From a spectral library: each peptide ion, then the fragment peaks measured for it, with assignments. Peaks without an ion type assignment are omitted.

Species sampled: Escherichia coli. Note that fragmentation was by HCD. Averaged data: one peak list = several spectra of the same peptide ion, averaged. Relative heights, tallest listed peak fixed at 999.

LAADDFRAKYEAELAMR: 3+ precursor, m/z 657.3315
102.055	70 <Imm-E>
120.081	177 <Imm-F>
136.076	331 <Imm-Y>
157.134	589 <a2>
175.120	269 <y1>
185.129	524 <b2>
189.102	876 <y3^2+>
395.204	183 <b7^2+>
490.283	125 <y4>
595.955	118 <y15^3+>
596.297	74 <y15^3+ isotope>
619.322	118 <y5>
619.636	169 <y16^3+>
651.660	68 <precursor-NH3^3+>
690.361	200 <y6>
742.885	412 <y12^2+>
800.399	203 <y13^2+>
819.402	119 <y7>
857.911	230 <y14^2+>
884.424	79 <y15-H2O^2+>
893.433	999 <y15^2+>
928.952	719 <y16^2+>
982.470	92 <y8>
Certainty: very high

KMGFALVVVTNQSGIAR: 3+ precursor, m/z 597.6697
175.119	612 <y1>
246.156	266 <y2>
276.135	175 <int GFA>
416.262	517 <y4>
503.294	999 <y5>
535.269	171 <b5>
631.351	488 <y6>
648.353	608 <b6>
728.369	175 <y7-NH3>
745.397	681 <y7>
747.421	999 <b7>
829.418	263 <y8-NH3>
928.486	163 <y9-NH3>
Certainty: very high

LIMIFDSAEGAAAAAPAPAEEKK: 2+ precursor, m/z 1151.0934
104.053	45 <Imm-M>
129.103	72 <y1-H2O>
199.181	214 <a2>
227.176	669 <b2>
261.160	32 <int IF>
275.208	72 <y2>
298.140	56 <int PAE>
358.216	636 <b3>
376.187	45 <int IFD>
386.240	34 <y3-H2O>
392.201	54 <int MIF>
404.251	58 <y3>
427.183	113 <int PAEE>
443.306	86 <a4>
466.231	49 <int PAPAE>
471.301	143 <b4>
505.285	68 <int IMIF>
507.228	100 <int MIFD>
533.294	60 <y4>
555.278	146 <int PAEEK>
595.273	89 <int PAPAEE>
618.369	35 <b5>
683.374	36 <y6-H2O>
701.384	660 <y6>
733.396	42 <b6>
741.379	36 <y16^2+>
772.421	68 <y7>
820.429	33 <b7>
851.461	49 <y8-H2O>
869.474	999 <y8>
891.467	34 <b8>
915.948	36 <y19^2+>
940.512	432 <y9>
972.489	32 <y20^2+>
1011.549	319 <y10>
1020.509	32 <b9>
1038.010	39 <y21^2+>
1077.529	32 <b10>
1082.587	327 <y11>
1148.566	40 <b11>
1153.624	343 <y12>
1219.606	35 <b12>
1224.661	124 <y13>
1281.682	415 <y14>
1392.712	41 <y15-H2O>
1410.726	233 <y15>
1481.763	136 <y16>
1568.796	167 <y17>
1683.823	165 <y18>
1830.891	180 <y19>
Certainty: very high